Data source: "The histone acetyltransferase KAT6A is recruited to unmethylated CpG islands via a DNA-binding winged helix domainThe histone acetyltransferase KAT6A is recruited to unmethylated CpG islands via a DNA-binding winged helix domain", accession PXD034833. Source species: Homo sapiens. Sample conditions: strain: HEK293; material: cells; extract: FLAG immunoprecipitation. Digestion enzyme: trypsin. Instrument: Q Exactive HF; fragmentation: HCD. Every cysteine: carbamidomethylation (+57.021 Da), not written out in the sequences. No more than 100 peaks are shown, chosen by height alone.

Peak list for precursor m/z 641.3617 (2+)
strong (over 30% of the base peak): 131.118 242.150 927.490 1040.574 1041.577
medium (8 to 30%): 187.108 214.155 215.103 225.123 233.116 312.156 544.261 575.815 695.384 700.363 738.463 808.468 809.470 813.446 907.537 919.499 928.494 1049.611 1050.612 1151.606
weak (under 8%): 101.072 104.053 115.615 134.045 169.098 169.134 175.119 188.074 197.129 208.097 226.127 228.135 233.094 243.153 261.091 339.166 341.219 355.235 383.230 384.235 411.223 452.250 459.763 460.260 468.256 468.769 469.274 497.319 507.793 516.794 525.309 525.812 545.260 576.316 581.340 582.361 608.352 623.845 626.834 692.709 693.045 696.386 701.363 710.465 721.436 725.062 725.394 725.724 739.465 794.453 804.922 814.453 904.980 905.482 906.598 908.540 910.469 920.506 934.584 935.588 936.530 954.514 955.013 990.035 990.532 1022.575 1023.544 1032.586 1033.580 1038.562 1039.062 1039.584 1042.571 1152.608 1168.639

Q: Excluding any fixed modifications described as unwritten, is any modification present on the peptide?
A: No, none.

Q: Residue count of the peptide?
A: Residue count: 11.

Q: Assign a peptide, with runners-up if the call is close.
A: LQLNLRPVDVD (99%)

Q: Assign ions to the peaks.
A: 101.07: immonium Q, 134.05: y1, 169.13: internal PV-CO, 197.13: internal PV, 214.16: a2, 215.10: y2-H2O, 225.12: b2-NH3, 226.13: b2-NH3 isotope, 228.14: internal LN, 233.12: y2, 242.15: b2, 243.15: b2 isotope, 312.16: internal PVD, 341.22: internal LNL, 355.24: b3, 384.24: internal NLR, 411.22: internal PVDV, 452.25: b4-NH3, 468.26: internal RPVD, 469.27: b4, 497.32: internal LNLR, 516.79: b9-NH3++, 525.31: b9++, 525.81: b9++ isotope, 544.26: y5, 545.26: y5 isotope, 575.82: y10-H2O++, 576.32: y10-H2O++ isotope, 582.36: b5, 700.36: y6, 701.36: y6 isotope, 710.47: a6, 721.44: b6-NH3, 738.46: b6, 739.47: b6 isotope, 813.45: y7, 814.45: y7 isotope, 910.47: y8-NH3, 927.49: y8, 928.49: y8 isotope, 934.58: b8, 935.59: b8 isotope, 1023.54: y9-NH3, 1032.59: b9-NH3, 1040.57: y9, 1041.58: y9 isotope, 1042.57: y9 2nd isotope, 1049.61: b9, 1050.61: b9 isotope, 1151.61: y10-NH3, 1152.61: y10-NH3 isotope, 1168.64: y10

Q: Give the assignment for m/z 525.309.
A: m/z 525.309 is b9++: the first 9 residues (LQLNLRPVD), charge 2+.

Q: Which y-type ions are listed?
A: y1, y2, y5, y6, y7, y8, y9 and y10.